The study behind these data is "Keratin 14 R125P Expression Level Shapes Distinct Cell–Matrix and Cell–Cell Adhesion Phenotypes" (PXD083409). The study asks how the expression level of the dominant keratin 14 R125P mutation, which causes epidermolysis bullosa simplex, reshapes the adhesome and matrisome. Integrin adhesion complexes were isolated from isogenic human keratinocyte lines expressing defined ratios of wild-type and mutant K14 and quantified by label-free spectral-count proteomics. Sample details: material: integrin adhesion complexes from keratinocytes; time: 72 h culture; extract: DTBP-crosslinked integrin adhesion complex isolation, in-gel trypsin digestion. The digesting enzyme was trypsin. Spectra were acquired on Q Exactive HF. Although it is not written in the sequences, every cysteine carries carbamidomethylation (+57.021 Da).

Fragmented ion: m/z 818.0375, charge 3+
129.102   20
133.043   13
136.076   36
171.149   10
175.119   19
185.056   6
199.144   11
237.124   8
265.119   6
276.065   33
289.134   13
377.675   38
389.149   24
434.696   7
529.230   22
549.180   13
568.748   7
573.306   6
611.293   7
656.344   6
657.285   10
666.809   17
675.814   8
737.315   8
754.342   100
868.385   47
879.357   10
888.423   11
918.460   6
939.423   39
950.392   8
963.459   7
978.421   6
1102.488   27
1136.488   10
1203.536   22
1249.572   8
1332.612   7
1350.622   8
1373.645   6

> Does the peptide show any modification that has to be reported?
No reportable modification.

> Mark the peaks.
754.342: y6; 868.385: y7; 939.423: y8; 377.675: y6^2+; 136.076: immonium Y; 276.065: b2; 1102.488: y9; 389.149: b3; 529.230: y4; 1203.536: y10; 175.119: y1; 666.809: b12-H2O^2+; 289.134: int(CK); 549.180: b4; 133.043: a1; 888.423: y16^2+; 657.285: y5; 1136.488: b10; 737.315: y6-NH3; 675.814: b12^2+; 1249.572: b11; 1350.622: b12; 1332.612: b12-H2O; 568.748: b10^2+; 434.696: y7^2+; 573.306: int(PGFTGL); 978.421: b8; 1373.645: y12; 265.119: y4^2+

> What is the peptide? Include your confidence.
CDLCKPGFTGLTYANPQGCHR (99%)

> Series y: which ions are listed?
y1, y4, y5, y6, y7, y8, y9, y10, y12 and y16.